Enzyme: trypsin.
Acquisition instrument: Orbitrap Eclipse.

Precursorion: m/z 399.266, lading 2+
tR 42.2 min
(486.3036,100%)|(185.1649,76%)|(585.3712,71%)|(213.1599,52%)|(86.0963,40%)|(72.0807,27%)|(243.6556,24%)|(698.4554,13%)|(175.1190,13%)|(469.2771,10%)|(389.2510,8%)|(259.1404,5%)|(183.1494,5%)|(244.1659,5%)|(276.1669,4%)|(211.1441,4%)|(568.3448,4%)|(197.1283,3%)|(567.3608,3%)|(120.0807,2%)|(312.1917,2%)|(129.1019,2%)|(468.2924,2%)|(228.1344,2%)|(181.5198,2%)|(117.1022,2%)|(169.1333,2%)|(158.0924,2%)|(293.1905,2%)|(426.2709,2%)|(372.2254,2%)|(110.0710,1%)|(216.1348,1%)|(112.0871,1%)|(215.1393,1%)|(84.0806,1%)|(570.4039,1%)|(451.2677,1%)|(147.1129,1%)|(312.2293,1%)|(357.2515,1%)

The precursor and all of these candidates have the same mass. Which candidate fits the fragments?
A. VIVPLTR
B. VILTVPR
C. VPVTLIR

Answer: A, VIVPLTR. b and y ions that find a matching peak: 10 for A, 5 for B and 3 for C.

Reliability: 0.99
What each peak is: y1 at 175.1190; y2 at 276.1669; y3 at 389.2510; y4 at 486.3036; y4++ at 243.6556; y5 at 585.3712; y5++ at 293.1905; y6 at 698.4554; b2 at 213.1599; b3 at 312.2293; y1-NH3 at 158.0924; y2-NH3 at 259.1404; y3-NH3 at 372.2254; y4-H2O at 468.2924; y4-NH3 at 469.2771; y5-H2O at 567.3608; y5-NH3 at 568.3448; a2 at 185.1649; VP-CO internal at 169.1333; PL-CO internal at 183.1494; VP internal at 197.1283; PL internal at 211.1441; LT internal at 215.1393; PLT internal at 312.1917; imm. V at 72.0807; imm. L/I at 86.0963; imm. R-NH3 at 112.0871